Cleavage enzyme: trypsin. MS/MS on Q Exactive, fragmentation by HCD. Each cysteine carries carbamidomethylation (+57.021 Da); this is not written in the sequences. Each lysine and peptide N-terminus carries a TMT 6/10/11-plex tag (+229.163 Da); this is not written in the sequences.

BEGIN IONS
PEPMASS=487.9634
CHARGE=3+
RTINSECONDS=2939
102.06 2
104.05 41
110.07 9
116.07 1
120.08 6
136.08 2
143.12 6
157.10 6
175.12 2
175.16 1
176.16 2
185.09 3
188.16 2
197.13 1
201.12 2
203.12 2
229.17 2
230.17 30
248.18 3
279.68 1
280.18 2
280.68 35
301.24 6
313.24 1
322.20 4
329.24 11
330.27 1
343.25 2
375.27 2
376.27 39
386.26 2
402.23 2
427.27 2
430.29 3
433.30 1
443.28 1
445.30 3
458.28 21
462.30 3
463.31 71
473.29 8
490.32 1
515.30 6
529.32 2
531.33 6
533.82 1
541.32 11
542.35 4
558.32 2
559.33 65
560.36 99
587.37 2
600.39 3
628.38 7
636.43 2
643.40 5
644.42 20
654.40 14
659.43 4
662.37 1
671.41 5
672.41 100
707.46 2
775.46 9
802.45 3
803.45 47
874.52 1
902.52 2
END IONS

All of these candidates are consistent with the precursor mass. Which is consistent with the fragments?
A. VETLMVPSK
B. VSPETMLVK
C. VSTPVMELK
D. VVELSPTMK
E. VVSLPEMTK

A, namely VETLMVPSK.

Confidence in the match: 99%
Annotated peaks: 672.41 = b4, 560.36 = y3, 463.31 = y2, 559.33 = b3, 803.45 = b5, 104.05 = M immonium, 376.27 = y1, 280.68 = y3++, 230.17 = whole tag, 458.28 = b2, 644.42 = a4, 654.40 = b4-H2O, 541.32 = b3-H2O, 329.24 = b1, 775.46 = a5, 531.33 = a3, 301.24 = a1, 157.10 = internal PS-CO, 659.43 = y4, 542.35 = y3-H2O, 430.29 = a2, 445.30 = y2-H2O, 185.09 = internal PS, 558.32 = y8-H2O++, 102.06 = E immonium, 902.52 = b6, 874.52 = a6, 197.13 = internal VP